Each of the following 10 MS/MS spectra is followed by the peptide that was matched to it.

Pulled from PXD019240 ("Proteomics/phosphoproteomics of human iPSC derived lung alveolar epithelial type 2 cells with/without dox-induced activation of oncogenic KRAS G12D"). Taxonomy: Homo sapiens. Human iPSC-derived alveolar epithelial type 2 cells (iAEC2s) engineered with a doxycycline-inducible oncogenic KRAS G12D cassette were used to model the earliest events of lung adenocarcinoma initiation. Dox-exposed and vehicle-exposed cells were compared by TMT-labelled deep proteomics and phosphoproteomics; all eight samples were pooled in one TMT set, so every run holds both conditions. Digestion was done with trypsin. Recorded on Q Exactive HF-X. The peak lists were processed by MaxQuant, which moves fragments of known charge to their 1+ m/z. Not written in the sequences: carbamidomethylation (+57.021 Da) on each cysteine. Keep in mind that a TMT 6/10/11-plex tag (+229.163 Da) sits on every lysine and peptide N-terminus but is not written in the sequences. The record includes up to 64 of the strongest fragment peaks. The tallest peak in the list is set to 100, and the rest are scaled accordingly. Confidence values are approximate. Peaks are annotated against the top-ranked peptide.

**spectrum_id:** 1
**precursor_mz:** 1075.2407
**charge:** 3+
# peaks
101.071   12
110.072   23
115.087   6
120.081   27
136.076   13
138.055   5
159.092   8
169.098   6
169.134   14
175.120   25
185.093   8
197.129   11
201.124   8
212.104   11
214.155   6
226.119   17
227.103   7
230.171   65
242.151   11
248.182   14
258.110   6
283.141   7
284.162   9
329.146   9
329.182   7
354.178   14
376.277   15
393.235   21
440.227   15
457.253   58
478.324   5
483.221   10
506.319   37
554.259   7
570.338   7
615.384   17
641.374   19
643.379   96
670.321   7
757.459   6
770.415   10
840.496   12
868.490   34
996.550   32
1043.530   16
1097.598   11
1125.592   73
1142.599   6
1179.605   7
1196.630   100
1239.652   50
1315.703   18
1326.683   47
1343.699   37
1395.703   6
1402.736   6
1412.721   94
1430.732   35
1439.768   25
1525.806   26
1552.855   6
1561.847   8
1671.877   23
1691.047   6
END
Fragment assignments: 101.071: imm. Q, 110.072: imm. H, 120.081: imm. F, 136.076: imm. Y, 159.092: imm. W, 169.134: int(PV-CO), 175.120: y1, 185.093: int(SP), 197.129: int(PV), 201.124: int(SI), 212.104: int(PN), 214.155: int(IQ-CO), 226.119: int(PQ), 230.171: whole tag, 242.151: int(IQ), 258.110: int(QE), 283.141: int(PNA), 284.162: int(SPV), 329.146: int(QEA), 329.182: int(SIQ), 354.178: int(PQQ), 393.235: b1, 440.227: y4-NH3, 457.253: y4, 478.324: a2, 483.221: int(PQQE), 506.319: b2, 554.259: int(PQQEA), 570.338: y5, 615.384: a3, 641.374: y6, 643.379: b3, 670.321: int(PVSWEA), 770.415: y7, 840.496: a5, 868.490: b5, 996.550: b6, 1043.530: y9, 1097.598: a7, 1125.592: b7, 1142.599: y10, 1179.605: b8-NH3, 1196.630: b8, 1239.652: y11, 1315.703: a9, 1326.683: y12, 1343.699: b9, 1402.736: a10, 1412.721: b10-H2O, 1430.732: b10, 1439.768: y13, 1525.806: b11-H2O, 1552.855: y14, 1671.877: b12
Candidate sequences:
* YIHPQQEAFSIQLISPVSWEAIPNAR [99%]
Mass error: -0.8 ppm; Share of listed intensity explained: 94%; Protein: Cleavage and polyadenylation specificity factor subunit 1 (CPSF1, Q10570)

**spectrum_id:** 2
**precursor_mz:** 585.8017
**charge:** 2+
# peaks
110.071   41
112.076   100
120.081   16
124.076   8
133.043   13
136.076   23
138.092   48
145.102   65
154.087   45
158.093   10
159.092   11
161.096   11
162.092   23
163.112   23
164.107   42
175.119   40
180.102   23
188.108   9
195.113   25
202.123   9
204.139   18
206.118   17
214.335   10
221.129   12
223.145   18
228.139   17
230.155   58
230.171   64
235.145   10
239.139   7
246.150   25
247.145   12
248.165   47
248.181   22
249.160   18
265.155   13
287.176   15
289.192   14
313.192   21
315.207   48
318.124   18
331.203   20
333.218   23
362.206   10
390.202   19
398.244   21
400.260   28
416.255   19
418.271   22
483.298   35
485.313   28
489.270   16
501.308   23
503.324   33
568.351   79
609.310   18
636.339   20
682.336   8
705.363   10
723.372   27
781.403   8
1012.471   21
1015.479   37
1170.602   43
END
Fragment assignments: 120.081: imm. F, 133.043: imm. C(cam), 158.093: y1-NH3, 175.119: y1, 230.171: whole tag, 318.124: y2-NH3, 362.206: a1, 390.202: b1, 489.270: b2, 636.339: b3, 682.336: y5, 705.363: b4-H2O, 723.372: b4, 781.403: y6, 1170.602: precursor
Candidate sequences:
* CVFSLCR [90%]
Mass error: +0.0 ppm; Share of listed intensity explained: 20%; Protein: tRNA-dihydrouridine(16/17) synthase [NAD(P)(+)]-like (DUS1L, Q6P1R4)

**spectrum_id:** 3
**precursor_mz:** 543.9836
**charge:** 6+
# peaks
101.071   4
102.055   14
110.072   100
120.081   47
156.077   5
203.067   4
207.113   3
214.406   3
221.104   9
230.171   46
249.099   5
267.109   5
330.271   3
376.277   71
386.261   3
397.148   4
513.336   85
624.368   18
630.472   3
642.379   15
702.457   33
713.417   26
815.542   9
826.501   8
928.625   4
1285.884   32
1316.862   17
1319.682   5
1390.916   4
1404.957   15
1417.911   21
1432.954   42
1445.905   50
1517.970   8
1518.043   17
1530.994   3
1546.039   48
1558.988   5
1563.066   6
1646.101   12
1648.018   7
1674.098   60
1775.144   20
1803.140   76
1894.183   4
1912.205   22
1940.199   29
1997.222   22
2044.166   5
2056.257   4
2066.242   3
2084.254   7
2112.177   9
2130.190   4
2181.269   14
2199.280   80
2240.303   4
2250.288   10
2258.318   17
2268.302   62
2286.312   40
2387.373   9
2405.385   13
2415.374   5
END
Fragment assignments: 101.071: imm. Q, 102.055: imm. E, 110.072: imm. H, 120.081: imm. F, 203.067: int(SD), 230.171: whole tag, 249.099: int(EH-H2O), 267.109: int(EH), 376.277: y1, 397.148: int(HGSD), 513.336: y2, 624.368: y3-H2O, 642.379: y3, 702.457: b2, 713.417: y4, 815.542: b3, 826.501: y5, 928.625: b4, 1285.884: b5, 1319.682: y10, 1404.957: a6, 1432.954: b6, 1518.043: a7, 1546.039: b7, 1646.101: a8, 1674.098: b8, 1775.144: a9, 1803.140: b9, 1912.205: a10, 1940.199: b10, 1997.222: b11, 2056.257: a12, 2066.242: b12-H2O, 2084.254: b12, 2181.269: b13-H2O, 2199.280: b13, 2258.318: a14, 2268.302: b14-H2O, 2286.312: b14, 2415.374: b15-H2O
Candidate sequences:
* KDIIKFLQEHGSDSFLAEHK [99%]
Mass error: -0.1 ppm; Share of listed intensity explained: 84%; Protein: Peptidyl-prolyl cis-trans isomerase FKBP3 (FKBP3, Q00688)

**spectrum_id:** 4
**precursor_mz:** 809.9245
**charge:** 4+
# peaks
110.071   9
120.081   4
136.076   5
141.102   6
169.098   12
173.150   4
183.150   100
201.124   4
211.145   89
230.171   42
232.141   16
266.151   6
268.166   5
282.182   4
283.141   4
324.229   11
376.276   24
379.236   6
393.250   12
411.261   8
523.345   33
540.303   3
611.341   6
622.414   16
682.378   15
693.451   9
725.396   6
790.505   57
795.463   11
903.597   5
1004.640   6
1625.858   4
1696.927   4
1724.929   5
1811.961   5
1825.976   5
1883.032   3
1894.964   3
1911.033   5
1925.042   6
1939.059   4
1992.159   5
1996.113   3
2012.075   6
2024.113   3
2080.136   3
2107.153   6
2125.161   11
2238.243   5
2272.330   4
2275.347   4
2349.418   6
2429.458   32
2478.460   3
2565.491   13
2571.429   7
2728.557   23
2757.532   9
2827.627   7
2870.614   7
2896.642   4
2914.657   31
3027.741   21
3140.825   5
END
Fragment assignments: 110.071: imm. H, 120.081: imm. F, 136.076: imm. Y, 230.171: whole tag, 232.141: y2, 540.303: b2, 611.341: b3, 682.378: b4, 725.396: y7, 795.463: b5, 1894.964: y14
Candidate sequences:
* FYAALPGQQHCYFLNKDAPLPDGR [90%]
Mass error: +1.4 ppm; Share of listed intensity explained: 15%; Protein: Mediator of RNA polymerase II transcription subunit 1 (MED1, Q15648)

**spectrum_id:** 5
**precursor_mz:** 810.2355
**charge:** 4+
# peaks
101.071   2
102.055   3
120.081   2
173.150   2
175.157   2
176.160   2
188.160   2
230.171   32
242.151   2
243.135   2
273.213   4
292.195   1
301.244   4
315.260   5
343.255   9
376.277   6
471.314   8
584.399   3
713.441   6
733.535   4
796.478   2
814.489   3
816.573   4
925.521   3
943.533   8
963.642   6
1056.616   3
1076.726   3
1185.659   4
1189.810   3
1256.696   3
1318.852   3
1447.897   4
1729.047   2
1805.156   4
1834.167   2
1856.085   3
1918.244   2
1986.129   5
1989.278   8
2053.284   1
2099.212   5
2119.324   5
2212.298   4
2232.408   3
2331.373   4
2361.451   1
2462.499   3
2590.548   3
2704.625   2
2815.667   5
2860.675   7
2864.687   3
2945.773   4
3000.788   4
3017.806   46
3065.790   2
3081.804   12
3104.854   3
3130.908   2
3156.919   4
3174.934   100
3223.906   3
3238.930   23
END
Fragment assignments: 101.071: imm. Q, 102.055: imm. E, 120.081: imm. F, 230.171: whole tag, 315.260: a1, 343.255: b1, 376.277: y1, 471.314: b2, 584.399: b3, 713.441: b4, 733.535: y2, 796.478: b5-H2O, 814.489: b5, 816.573: y3-CH4SO, 925.521: b6-H2O, 943.533: b6, 963.642: y4-CH4SO, 1056.616: b7, 1076.726: y5-CH4SO, 1185.659: b8, 1189.810: y6-CH4SO, 1256.696: b9, 1318.852: y7-CH4SO, 1447.897: y8-CH4SO, 1805.156: y9-CH4SO, 1856.085: b12, 1918.244: y10-CH4SO, 1989.278: y11-CH4SO, 2053.284: y11, 2590.548: y16-CH4SO
Candidate sequences:
* LQLETEIEALKEELLFM[Oxidation]KK [99%]
Mass error: +0.4 ppm; Share of listed intensity explained: 36%; Protein: Keratin, type I cytoskeletal 18 (KRT18, P05783)

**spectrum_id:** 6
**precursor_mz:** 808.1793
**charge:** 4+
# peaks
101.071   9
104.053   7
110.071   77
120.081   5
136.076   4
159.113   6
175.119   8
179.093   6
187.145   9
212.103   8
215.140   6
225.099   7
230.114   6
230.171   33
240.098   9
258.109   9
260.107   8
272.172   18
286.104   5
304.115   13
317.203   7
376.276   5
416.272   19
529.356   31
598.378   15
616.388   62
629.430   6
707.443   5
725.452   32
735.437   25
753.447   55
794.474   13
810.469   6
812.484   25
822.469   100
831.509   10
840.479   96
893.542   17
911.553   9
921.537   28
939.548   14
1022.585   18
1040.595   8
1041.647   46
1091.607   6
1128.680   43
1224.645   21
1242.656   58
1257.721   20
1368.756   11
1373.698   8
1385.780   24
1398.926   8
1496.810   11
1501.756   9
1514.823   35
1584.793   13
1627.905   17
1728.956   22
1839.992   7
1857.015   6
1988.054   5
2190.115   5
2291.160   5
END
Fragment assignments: 101.071: imm. Q, 104.053: imm. M, 110.071: imm. H, 175.119: y1, 187.145: int(TI-CO), 212.103: int(QT-H2O), 215.140: int(TI), 225.099: int(SH), 230.114: int(QT), 230.171: whole tag, 240.098: int(EQ-H2O), 258.109: int(EQ), 260.107: int(MQ), 272.172: y2, 286.104: int(TSD-H2O), 304.115: int(TSD), 317.203: b1, 416.272: b2, 529.356: b3, 598.378: b4-H2O, 616.388: b4, 629.430: y3, 725.452: a5, 735.437: b5-H2O, 753.447: b5, 812.484: a6, 822.469: b6-H2O, 831.509: y5, 840.479: b6, 911.553: a7, 921.537: b7-H2O, 939.548: b7, 1022.585: b8-H2O, 1040.595: b8, 1041.647: y7, 1128.680: y8, 1224.645: b10-H2O, 1242.656: b10, 1257.721: y9, 1368.756: y10-NH3, 1373.698: b11, 1385.780: y10, 1496.810: y11-H2O, 1501.756: b12, 1514.823: y11, 1584.793: b13-H2O, 1627.905: y12, 1728.956: y13, 1839.992: y14-NH3, 1857.015: y14, 1988.054: y15, 2190.115: y17, 2291.160: y18
Candidate sequences:
* SVISHSVTSDMQTIEQESPIMAKPR [99%]
Mass error: -0.2 ppm; Share of listed intensity explained: 93%; Protein: ADP-ribosylation factor GTPase-activating protein 3 (ARFGAP3, Q9NP61)

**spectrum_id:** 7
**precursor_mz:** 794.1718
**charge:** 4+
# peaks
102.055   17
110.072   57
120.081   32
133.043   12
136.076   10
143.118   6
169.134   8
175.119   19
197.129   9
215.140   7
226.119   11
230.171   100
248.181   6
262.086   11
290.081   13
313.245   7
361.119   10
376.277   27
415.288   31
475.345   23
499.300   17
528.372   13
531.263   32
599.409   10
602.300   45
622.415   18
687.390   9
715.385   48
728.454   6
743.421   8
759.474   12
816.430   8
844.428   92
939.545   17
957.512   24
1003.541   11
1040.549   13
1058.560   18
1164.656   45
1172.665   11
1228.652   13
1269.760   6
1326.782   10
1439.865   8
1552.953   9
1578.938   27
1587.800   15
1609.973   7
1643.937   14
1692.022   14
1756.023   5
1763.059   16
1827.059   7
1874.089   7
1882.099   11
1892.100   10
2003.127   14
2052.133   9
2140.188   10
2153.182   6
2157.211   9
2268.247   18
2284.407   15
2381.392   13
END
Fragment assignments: 102.055: imm. E, 133.043: imm. C(cam), 175.119: y1, 230.171: whole tag, 361.119: int(CEA), 528.372: int(IGK), 531.263: b3, 599.409: int(AIGK), 602.300: b4, 687.390: a5, 715.385: b5, 743.421: y6-CH4SO, 816.430: a6, 844.428: b6, 939.545: y8-CH4SO, 957.512: b7, 1003.541: y8, 1040.549: b8-H2O, 1058.560: b8, 1164.656: y10-CH4SO, 1228.652: y10, 1578.938: y12-CH4SO, 1692.022: y13-CH4SO, 1756.023: y13, 1763.059: y14-CH4SO, 1827.059: y14, 1892.100: y15-CH4SO, 2052.133: y16-CH4SO, 2153.182: y17-CH4SO
Candidate sequences:
* EGDALELTCEAIGKPQPVM[Oxidation]VTWVR [90%]
Mass error: -2.7 ppm; Share of listed intensity explained: 57%; Protein: Cell adhesion molecule 1 (CADM1, Q9BY67)

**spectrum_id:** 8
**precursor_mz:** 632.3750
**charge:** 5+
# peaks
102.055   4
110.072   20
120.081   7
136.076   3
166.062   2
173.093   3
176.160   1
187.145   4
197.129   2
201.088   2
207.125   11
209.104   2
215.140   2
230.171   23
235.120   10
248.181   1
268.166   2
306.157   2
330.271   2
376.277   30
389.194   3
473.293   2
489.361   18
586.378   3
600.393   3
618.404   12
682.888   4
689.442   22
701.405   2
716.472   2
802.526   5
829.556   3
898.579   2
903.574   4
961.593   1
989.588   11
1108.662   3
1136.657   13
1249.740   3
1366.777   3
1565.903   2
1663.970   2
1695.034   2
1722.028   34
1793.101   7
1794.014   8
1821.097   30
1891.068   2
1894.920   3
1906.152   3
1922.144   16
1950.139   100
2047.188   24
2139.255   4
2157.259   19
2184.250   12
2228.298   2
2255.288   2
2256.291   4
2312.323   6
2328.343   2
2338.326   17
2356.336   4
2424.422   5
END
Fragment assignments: 102.055: imm. E, 110.072: imm. H, 120.081: imm. F, 173.093: int(AT), 187.145: int(TI-CO), 197.129: int(TI-H2O), 201.088: int(AE), 207.125: int(PH-CO), 209.104: int(HA), 215.140: int(TI), 230.171: whole tag, 235.120: int(PH), 306.157: int(PHA), 376.277: y1, 473.293: int(DK), 489.361: y2, 586.378: int(LDK), 600.393: y3-H2O, 618.404: y3, 682.888: b7++, 689.442: y4, 701.405: int(DKVE), 716.472: b2, 802.526: y5, 829.556: b3, 903.574: y6, 961.593: a4, 989.588: b4, 1108.662: a5, 1136.657: b5, 1249.740: b6, 1722.028: b8, 1793.101: a9, 1821.097: b9, 1922.144: a10, 1950.139: b10, 2047.188: b11, 2184.250: b12, 2255.288: b13, 2256.291: b13 13C, 2328.343: a14, 2338.326: b14-H2O, 2356.336: b14
Candidate sequences:
* EKLCFLDKVEPHATIAEIK [99%]
Mass error: -0.2 ppm; Share of listed intensity explained: 86%; Protein: Very-long-chain enoyl-CoA reductase (TECR, Q9NZ01)

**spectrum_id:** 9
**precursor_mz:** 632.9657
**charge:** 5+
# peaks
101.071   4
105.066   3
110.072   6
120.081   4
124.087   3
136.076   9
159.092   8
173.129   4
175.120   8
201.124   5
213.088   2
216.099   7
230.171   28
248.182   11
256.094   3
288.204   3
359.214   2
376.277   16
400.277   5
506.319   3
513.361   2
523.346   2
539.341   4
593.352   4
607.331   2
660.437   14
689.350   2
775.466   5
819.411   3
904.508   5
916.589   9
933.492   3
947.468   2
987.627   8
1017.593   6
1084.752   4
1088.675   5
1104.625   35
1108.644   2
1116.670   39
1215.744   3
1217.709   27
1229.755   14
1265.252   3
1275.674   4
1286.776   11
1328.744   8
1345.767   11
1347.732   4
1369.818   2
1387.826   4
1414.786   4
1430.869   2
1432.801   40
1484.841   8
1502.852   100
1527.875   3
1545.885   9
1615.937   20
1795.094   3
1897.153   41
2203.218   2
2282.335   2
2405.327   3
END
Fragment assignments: 101.071: imm. Q, 173.129: int(SL-CO), 175.120: y1, 201.124: int(SL), 216.099: int(SQ), 230.171: whole tag, 359.214: b1, 660.437: y3, 775.466: y4, 904.508: y5, 916.589: b4, 987.627: b5, 1017.593: y6, 1088.675: a6, 1104.625: y7, 1116.670: b6, 1217.709: y8, 1229.755: b7, 1286.776: b8, 1328.744: y9-NH3, 1345.767: y9, 1369.818: b9-H2O, 1387.826: b9, 1414.786: y10-H2O, 1432.801: y10, 1484.841: b10-H2O, 1502.852: b10, 1527.875: y11-H2O, 1545.885: y11, 1615.937: b11
Candidate sequences:
* ESLKAELGTDLLSQLSLEDQKR [99%]
Mass error: -1.2 ppm; Share of listed intensity explained: 72%; Protein: Structural maintenance of chromosomes protein 3 (SMC3, Q9UQE7)

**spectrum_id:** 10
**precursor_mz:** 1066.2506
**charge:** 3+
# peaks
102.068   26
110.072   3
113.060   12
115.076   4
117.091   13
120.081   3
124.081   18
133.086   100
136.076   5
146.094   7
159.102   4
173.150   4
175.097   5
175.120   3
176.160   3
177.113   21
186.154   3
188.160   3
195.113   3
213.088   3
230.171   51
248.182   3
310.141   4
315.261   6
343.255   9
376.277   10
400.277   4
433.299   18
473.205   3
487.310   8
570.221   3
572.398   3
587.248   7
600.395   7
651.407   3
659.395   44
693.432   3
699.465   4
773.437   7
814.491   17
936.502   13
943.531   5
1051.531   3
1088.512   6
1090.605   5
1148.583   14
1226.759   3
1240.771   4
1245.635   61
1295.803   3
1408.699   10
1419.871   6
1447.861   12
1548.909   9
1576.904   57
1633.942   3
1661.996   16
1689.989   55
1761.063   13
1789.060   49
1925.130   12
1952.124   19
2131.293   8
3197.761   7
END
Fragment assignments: 120.081: imm. F, 136.076: imm. Y, 195.113: int(PP), 213.088: int(PD), 230.171: whole tag, 310.141: int(PPD), 315.261: a1, 343.255: b1, 376.277: y1, 400.277: b2, 433.299: y2, 473.205: int(YPPD), 487.310: b3, 572.398: a4, 587.248: int(PPDYN), 600.395: b4, 659.395: y4, 699.465: b5, 773.437: y5, 814.491: b6, 936.502: y6, 943.531: b7, 1051.531: y7, 1090.605: b8, 1148.583: y8, 1245.635: y9, 1408.699: y10, 1419.871: a9, 1447.861: b9, 1548.909: a10, 1576.904: b10, 1661.996: a11, 1689.989: b11, 1761.063: a12, 1789.060: b12, 1952.124: b13
Candidate sequences:
* LGSLVDEFKELVYPPDYNPEGK [99%]
Mass error: -0.4 ppm; Share of listed intensity explained: 67%; Protein: X-ray repair cross-complementing protein 6 (XRCC6, P12956)